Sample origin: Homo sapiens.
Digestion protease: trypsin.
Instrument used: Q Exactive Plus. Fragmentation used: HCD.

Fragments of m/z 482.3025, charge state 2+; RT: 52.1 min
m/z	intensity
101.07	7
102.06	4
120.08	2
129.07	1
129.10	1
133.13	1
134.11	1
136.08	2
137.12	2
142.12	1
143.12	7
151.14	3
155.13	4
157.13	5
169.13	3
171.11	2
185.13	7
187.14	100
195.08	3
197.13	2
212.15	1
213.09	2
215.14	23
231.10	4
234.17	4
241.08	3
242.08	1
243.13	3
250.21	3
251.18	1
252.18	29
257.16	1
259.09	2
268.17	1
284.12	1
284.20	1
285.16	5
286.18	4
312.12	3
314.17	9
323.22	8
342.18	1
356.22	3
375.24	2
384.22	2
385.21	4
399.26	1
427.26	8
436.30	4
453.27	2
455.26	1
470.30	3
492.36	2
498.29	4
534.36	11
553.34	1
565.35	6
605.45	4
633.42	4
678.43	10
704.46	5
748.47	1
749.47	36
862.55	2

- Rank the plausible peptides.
  TLALELAPK[Label:13C(6)15N(2)] (confidence 0.99)

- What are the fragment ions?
  102.06 = E immonium; 137.12 = y1-H2O; 155.13 = y1; 157.13 = int. LA-CO; 185.13 = int. LA; 187.14 = a2; 197.13 = b2-H2O; 215.14 = b2; 234.17 = y2-H2O; 243.13 = int. LE; 252.18 = y2; 268.17 = b3-H2O; 286.18 = b3; 314.17 = int. ALE; 323.22 = y3; 375.24 = y7++; 399.26 = b4; 427.26 = int. LALE; 436.30 = y4; 565.35 = y5; 678.43 = y6; 749.47 = y7; 862.55 = y8

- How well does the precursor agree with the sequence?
  Since the calculated m/z is 482.3019, the error works out to +1.3 ppm.

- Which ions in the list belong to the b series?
  b2, b3 and b4.